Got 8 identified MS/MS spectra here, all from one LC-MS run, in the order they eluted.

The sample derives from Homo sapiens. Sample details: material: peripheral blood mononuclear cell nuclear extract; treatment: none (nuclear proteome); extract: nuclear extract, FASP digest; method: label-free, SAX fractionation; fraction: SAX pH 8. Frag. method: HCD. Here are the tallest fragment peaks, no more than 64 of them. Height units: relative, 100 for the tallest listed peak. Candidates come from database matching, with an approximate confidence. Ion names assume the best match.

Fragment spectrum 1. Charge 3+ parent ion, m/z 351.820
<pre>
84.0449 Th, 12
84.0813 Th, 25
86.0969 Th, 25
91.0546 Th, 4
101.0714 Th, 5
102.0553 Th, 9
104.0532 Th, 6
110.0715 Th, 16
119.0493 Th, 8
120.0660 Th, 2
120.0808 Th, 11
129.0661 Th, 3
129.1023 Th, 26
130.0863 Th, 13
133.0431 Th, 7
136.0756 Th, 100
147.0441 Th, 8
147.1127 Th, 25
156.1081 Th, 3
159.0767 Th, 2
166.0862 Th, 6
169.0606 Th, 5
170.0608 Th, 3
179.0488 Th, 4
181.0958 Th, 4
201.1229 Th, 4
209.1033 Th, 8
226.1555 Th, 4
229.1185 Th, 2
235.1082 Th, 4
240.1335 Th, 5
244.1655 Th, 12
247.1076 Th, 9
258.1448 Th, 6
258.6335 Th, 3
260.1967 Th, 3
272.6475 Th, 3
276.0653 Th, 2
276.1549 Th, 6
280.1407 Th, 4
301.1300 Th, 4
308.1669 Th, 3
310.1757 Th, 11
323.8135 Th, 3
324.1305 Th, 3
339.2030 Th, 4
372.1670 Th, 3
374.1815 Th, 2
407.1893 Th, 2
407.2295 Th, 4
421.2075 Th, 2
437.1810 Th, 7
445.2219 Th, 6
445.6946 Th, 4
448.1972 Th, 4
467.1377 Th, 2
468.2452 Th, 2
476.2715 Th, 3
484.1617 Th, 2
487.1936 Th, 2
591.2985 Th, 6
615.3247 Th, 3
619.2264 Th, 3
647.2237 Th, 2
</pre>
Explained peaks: 84.0813 imm. K-17; 110.0715 imm. H; 129.1023 y1-18; 130.0863 y1-17; 133.0431 imm. C(cam); 136.0756 imm. Y; 147.1127 y1; 226.1555 y2-18; 244.1655 y2; 272.6475 y4^2+; 308.1669 y5^2+; 324.1305 internal-N(deam)AH; 372.1670 internal-AHY; 407.2295 y3; 437.1810 y7-17^2+; 445.6946 y7^2+; 484.1617 internal-C(cam)N(deam)AH; 487.1936 internal-N(deam)AHY; 615.3247 y5; 619.2264 a5; 647.2237 b5
Potential peptides:
* YC(cam)N(deam)AHYPK, probability 99%
Calculated monoisotopic mass: 1052.4386 Da

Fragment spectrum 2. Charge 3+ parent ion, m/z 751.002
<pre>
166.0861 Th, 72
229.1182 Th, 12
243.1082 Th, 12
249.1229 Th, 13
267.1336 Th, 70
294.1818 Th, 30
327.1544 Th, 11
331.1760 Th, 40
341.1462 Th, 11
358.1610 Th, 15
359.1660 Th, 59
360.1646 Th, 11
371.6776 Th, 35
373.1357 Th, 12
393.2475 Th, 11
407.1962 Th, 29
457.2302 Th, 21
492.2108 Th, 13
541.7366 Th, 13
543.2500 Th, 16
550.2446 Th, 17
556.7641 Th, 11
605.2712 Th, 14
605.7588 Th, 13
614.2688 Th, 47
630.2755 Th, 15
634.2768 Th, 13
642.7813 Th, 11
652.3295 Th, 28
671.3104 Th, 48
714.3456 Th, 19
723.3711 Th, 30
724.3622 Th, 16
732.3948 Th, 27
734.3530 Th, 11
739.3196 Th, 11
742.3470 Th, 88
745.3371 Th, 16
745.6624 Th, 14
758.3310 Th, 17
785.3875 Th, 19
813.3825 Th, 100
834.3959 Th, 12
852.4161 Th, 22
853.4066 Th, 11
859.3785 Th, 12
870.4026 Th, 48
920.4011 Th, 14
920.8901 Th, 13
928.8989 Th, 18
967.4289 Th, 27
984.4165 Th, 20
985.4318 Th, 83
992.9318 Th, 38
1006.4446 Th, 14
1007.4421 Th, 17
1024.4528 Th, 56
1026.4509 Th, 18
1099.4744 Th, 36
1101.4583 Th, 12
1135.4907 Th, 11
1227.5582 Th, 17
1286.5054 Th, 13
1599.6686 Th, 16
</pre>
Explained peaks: 166.0861 y1; 243.1082 internal-NQ; 249.1229 y2-18; 267.1336 y2; 327.1544 b6-18^2+; 331.1760 a3; 359.1660 b3; 371.6776 b7^2+; 373.1357 internal-GDEA; 407.1962 b8^2+; 543.2500 b5; 550.2446 b11^2+; 605.2712 b12-18^2+; 605.7588 b12-17^2+; 614.2688 b12^2+; 634.2768 b13-17^2+; 642.7813 b13^2+; 652.3295 y5; 671.3104 b6; 723.3711 y6; 742.3470 b7; 785.3875 a8; 813.3825 b8; 834.3959 y7-18; 852.4161 y7; 870.4026 b9; 920.4011 b18-17^2+; 928.8989 b18^2+; 967.4289 y8; 984.4165 b19-17^2+; 985.4318 b10; 992.9318 b19^2+; 1006.4446 y9-18; 1007.4421 y9-17; 1024.4528 y9; 1099.4744 b11; 1135.4907 y10-17; 1599.6686 b16
Potential peptides:
* DSRPSQAAGDNQGDEAKEQTF, probability 99%
Calculated monoisotopic mass: 2249.9785 Da

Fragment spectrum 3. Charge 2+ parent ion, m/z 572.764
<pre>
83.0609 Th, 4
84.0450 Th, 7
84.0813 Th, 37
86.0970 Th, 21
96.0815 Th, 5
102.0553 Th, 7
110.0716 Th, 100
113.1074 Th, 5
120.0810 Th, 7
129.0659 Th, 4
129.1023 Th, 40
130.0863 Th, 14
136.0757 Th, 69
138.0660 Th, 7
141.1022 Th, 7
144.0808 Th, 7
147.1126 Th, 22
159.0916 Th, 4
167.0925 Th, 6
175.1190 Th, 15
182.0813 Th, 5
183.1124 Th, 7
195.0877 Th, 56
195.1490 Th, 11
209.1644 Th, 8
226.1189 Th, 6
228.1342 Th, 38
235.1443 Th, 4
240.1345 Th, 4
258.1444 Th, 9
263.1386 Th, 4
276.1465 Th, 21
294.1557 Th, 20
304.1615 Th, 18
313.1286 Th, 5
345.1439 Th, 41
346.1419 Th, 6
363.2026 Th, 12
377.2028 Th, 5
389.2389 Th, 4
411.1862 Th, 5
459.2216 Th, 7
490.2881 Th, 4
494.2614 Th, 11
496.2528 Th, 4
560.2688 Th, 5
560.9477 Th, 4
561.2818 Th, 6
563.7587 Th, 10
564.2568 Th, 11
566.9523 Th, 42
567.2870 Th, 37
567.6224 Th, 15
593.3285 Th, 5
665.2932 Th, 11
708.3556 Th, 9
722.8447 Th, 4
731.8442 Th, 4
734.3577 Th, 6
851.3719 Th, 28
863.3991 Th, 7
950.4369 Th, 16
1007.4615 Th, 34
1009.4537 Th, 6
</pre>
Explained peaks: 84.0450 imm. E-18; 102.0553 imm. E; 110.0716 imm. H; 159.0916 imm. W; 167.0925 a2; 175.1190 y1; 195.0877 b2; 276.1465 b3-18; 294.1557 b3; 304.1615 y2; 563.7587 parent-18^2+; 564.2568 parent-18^2+ M+1; 665.2932 y5; 851.3719 y6; 950.4369 y7; 1007.4615 y8
Potential peptides:
* HGVWTMEER, probability 99%
Calculated monoisotopic mass: 1143.5131 Da

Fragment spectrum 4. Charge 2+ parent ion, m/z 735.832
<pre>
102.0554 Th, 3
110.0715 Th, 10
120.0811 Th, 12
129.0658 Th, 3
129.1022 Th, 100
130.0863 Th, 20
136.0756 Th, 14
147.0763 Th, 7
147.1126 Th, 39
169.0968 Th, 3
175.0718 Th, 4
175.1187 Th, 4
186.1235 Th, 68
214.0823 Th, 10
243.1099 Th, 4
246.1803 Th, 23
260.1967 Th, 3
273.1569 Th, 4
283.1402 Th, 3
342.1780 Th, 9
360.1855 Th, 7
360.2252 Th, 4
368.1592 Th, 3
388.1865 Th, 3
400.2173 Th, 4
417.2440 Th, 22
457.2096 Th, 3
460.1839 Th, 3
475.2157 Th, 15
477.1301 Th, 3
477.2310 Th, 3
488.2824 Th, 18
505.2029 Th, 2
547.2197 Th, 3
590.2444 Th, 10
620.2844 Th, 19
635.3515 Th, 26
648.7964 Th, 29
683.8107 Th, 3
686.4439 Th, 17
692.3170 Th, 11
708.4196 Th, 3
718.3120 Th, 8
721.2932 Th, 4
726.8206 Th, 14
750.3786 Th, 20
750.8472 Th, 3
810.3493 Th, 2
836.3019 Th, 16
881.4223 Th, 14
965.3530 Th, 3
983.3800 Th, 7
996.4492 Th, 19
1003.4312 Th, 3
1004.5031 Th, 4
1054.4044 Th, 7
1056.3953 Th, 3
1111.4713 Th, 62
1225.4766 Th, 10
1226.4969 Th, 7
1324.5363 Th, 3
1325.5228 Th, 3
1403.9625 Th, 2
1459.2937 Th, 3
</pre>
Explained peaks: 120.0811 imm. F; 129.0658 internal-AG; 129.1022 y1-18; 130.0863 y1-17; 147.0763 a2; 147.1126 y1; 175.0718 b2; 186.1235 internal-GK; 214.0823 b3-18; 243.1099 internal-AGN; 246.1803 y2; 273.1569 internal-SGK; 342.1780 b4-18; 360.1855 b4; 360.2252 y3; 400.2173 y4-17; 417.2440 y4; 457.2096 b5-18; 475.2157 b5; 477.1301 internal-DDMD; 488.2824 y5; 547.2197 b11-18^2+; 590.2444 b6; 620.2844 y11^2+; 635.3515 y6; 648.7964 y12^2+; 683.8107 y13-17^2+; 692.3170 y13^2+; 721.2932 b7; 726.8206 parent-18^2+; 750.3786 y7; 836.3019 b8; 881.4223 y8; 965.3530 b9-18; 983.3800 b9; 996.4492 y9; 1054.4044 b10; 1111.4713 y10; 1225.4766 b12; 1324.5363 b13
Potential peptides:
* SSGKDDMDFAGNVK, probability 99%
Calculated monoisotopic mass: 1469.6457 Da

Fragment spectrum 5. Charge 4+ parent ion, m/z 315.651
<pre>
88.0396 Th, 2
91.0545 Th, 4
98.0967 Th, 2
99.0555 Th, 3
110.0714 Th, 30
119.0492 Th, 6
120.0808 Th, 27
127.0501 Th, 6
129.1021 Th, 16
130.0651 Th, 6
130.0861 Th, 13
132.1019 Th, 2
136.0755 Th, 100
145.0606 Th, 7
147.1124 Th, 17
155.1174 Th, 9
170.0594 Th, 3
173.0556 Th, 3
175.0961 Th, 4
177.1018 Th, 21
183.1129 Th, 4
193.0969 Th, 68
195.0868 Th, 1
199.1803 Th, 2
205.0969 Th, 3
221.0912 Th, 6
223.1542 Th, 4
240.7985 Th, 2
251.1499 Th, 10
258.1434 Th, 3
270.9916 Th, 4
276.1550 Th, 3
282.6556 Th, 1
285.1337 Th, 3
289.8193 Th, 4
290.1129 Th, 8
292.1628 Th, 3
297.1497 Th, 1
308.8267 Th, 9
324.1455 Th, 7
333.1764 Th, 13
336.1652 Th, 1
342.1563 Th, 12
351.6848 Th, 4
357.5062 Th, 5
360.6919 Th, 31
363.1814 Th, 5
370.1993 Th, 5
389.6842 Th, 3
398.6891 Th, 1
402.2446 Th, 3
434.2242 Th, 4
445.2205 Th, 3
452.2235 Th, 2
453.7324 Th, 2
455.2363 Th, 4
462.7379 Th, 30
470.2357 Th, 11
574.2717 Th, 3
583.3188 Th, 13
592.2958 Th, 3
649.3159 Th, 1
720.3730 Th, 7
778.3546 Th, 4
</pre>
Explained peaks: 88.0396 a1; 110.0714 imm. H; 120.0808 imm. F; 129.1021 y1-18; 130.0861 y1-17; 136.0755 imm. Y; 145.0606 a2; 147.1124 y1; 173.0556 b2; 177.1018 internal-GF-28; 193.0969 internal-GY-28; 195.0868 internal-HG; 205.0969 internal-GF; 221.0912 internal-GY; 223.1542 internal-HL-28; 240.7985 y6^3+; 251.1499 internal-HL; 258.1434 y2-18; 276.1550 y2; 285.1337 internal-FH; 289.8193 y7^3+; 292.1628 y5^2+; 308.8267 y8^3+; 333.1764 y3; 342.1563 internal-GFH; 351.6848 y6-18^2+; 360.6919 y6^2+; 363.1814 y9^3+; 434.2242 y7^2+; 452.2235 y4-18; 453.7324 y8-18^2+; 455.2363 internal-GFHL; 462.7379 y8^2+; 470.2357 y4; 583.3188 y5; 720.3730 y6
Potential peptides:
* N(deam)GYGFHLHGEK, probability 99%
Calculated monoisotopic mass: 1258.5731 Da

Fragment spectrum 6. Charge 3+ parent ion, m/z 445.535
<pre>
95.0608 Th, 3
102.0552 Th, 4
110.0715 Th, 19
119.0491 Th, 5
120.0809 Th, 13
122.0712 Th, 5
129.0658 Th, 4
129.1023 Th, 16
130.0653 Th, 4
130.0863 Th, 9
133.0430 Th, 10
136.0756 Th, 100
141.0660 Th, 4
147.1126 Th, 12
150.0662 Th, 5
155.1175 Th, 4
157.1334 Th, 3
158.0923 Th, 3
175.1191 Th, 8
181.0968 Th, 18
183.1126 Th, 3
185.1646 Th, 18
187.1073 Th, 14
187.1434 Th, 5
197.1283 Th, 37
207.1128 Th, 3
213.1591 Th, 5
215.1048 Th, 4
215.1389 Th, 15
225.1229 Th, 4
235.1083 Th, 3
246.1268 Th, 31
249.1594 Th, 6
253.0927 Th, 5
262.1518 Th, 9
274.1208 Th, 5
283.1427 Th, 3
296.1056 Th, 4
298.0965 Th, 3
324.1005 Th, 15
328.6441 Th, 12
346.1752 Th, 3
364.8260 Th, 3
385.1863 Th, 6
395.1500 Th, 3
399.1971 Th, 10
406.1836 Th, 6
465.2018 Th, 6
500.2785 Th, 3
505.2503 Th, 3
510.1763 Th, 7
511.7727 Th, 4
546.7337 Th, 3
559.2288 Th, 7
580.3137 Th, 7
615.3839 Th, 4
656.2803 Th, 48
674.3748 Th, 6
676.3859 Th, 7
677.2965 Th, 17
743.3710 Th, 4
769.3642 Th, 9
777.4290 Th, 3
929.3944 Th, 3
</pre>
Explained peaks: 102.0552 a1; 110.0715 imm. H; 129.1023 y1-18; 130.0863 y1-17; 133.0430 imm. C(cam); 136.0756 imm. Y; 147.1126 y1; 215.1389 a2; 225.1229 b2-18; 246.1268 internal-C(cam)L-28; 253.0927 internal-HD; 274.1208 internal-C(cam)L; 296.1056 internal-YC(cam)-28; 298.0965 internal-C(cam)H; 324.1005 internal-YC(cam); 328.6441 y5^2+; 364.8260 y8^3+; 385.1863 y6^2+; 395.1500 internal-PC(cam)H; 399.1971 y3; 465.2018 y7^2+; 510.1763 internal-PC(cam)HD; 546.7337 y8^2+; 559.2288 y4; 656.2803 y5; 769.3642 y6; 929.3944 y7
Potential peptides:
* ELYC(cam)LPC(cam)HDK, probability 99%
Calculated monoisotopic mass: 1333.5795 Da

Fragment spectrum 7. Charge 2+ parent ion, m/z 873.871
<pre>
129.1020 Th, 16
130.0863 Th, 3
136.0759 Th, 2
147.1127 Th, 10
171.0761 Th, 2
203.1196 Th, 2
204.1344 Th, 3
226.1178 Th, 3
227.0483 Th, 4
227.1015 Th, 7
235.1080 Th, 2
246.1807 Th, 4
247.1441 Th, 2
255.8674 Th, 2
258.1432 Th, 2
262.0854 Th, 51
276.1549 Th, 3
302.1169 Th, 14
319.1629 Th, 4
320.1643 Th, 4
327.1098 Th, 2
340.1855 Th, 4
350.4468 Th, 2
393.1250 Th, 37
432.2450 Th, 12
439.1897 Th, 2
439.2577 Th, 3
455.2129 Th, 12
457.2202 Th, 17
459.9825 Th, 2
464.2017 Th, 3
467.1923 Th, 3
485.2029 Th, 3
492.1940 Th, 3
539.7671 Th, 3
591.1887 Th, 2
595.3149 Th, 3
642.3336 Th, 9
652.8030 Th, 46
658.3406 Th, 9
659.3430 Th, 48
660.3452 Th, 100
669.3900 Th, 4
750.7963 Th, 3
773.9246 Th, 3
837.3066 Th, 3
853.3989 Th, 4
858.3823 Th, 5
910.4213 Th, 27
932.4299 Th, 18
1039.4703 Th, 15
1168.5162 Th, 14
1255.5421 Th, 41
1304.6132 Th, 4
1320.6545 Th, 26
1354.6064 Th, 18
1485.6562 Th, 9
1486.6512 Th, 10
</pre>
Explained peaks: 129.1020 y1-18; 130.0863 y1-17; 136.0759 imm. Y; 147.1127 y1; 246.1807 y2; 262.0854 b2; 393.1250 b3; 432.2450 y4; 464.2017 a4; 492.1940 b4; 595.3149 y5; 837.3066 b7; 853.3989 y8; 910.4213 y9; 1039.4703 y10; 1168.5162 y11; 1255.5421 y12; 1354.6064 y13; 1485.6562 y14; 1486.6512 y14 M+1
Potential peptides:
* TC(cam)MVSEEGGNSYGEVK, probability 99%
Calculated monoisotopic mass: 1745.7237 Da

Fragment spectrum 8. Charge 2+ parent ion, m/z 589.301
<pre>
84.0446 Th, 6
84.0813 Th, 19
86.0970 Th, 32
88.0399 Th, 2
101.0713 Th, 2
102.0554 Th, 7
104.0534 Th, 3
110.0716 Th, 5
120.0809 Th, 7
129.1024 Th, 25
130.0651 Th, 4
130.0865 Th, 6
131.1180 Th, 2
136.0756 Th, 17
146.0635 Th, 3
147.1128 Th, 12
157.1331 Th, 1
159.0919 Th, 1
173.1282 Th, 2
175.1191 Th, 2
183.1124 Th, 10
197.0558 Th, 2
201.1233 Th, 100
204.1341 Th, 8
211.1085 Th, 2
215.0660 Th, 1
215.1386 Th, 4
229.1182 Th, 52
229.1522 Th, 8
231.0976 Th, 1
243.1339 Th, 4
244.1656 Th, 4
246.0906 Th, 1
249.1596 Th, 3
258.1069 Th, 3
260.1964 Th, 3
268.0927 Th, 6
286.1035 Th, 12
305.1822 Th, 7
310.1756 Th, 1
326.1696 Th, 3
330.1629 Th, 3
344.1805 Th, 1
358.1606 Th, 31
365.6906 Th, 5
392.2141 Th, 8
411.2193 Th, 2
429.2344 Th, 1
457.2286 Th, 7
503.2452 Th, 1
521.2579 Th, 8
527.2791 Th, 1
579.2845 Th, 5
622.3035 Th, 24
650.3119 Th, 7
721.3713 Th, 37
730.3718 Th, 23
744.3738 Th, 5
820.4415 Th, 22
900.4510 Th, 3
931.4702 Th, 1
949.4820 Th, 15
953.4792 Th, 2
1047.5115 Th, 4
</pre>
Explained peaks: 84.0446 imm. E-18; 84.0813 imm. K-17; 86.0970 imm. L/I; 88.0399 a1; 102.0554 imm. E; 129.1024 y1-18; 130.0865 y1-17; 147.1128 y1; 201.1233 a2; 204.1341 y2; 211.1085 b2-18; 215.1386 internal-LE-28; 229.1182 b2; 231.0976 internal-TE; 243.1339 internal-LE; 305.1822 y3; 330.1629 a3; 358.1606 b3; 392.2141 y4; 429.2344 a4; 457.2286 b4; 503.2452 y5-18; 521.2579 y5; 622.3035 y6; 721.3713 y7; 820.4415 y8; 931.4702 y9-18; 949.4820 y9
Potential peptides:
* DLEVVTESTGK, probability 99%
Calculated monoisotopic mass: 1176.5874 Da